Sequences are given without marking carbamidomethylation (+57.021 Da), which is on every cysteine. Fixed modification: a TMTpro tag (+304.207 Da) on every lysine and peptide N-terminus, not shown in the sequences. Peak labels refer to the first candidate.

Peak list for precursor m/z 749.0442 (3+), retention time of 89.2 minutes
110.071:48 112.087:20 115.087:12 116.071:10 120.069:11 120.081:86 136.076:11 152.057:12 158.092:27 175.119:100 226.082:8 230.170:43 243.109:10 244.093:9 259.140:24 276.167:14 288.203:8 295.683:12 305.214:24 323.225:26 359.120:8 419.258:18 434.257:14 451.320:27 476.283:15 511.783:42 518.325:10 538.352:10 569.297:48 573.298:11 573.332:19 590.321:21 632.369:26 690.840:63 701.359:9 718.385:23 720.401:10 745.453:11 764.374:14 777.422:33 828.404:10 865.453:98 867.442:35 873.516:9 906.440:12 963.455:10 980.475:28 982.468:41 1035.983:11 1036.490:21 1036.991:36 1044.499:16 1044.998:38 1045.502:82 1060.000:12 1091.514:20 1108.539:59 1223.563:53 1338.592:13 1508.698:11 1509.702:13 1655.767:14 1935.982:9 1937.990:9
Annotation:
y(1) +R 175.119
y(2) +T 276.167
y(4) +SL 476.283
y(5) +N 590.321
y(6) +Q 718.385
y(7) +F 865.453
y(8) +D 980.475
y(9) +Q 1108.539
y(10) +D 1223.563
y(11) +D 1338.592
y(13) +GI 1508.698
y(15)^2+ +RF 906.440
b(1) +E 434.257
b(2)^2+ +R 295.683
b(6)^2+ 511.783
b(7)^2+ +D 569.297
b(9)^2+ +QD 690.840
b(10)^2+ +F 764.374
b(11)^2+ +Q 828.404
y(1)-17 158.092
y(2)-17 259.140
y(5)-17 573.298
y(6)-17 701.359
y(8)-17 963.455
y(9)-17 1091.514
b(2)-17 573.332
b(3)-17 720.401
b(4)-17 777.422
internal QN 243.109
internal DQ 244.093
internal DDQ 359.120
imm. R-17 112.087
imm. F 120.081
cleaved tag 305.214
y(13) 13C 1509.702
Interpretation: ERFGIDDQDFQNSLTR
Probability correct: 99%
Mods: only the fixed ones
Calculated mass: 2244.1096 Da
Mass error: +0.5 ppm
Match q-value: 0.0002
Species: Homo sapiens
Order taken from the database: G4-I5, S13-L14

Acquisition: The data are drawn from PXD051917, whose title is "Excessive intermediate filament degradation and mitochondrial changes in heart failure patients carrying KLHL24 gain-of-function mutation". Taxonomy: Homo sapiens. Digestion: trypsin. The instrument in this experiment was Orbitrap Exploris 480; ions were fragmented by HCD.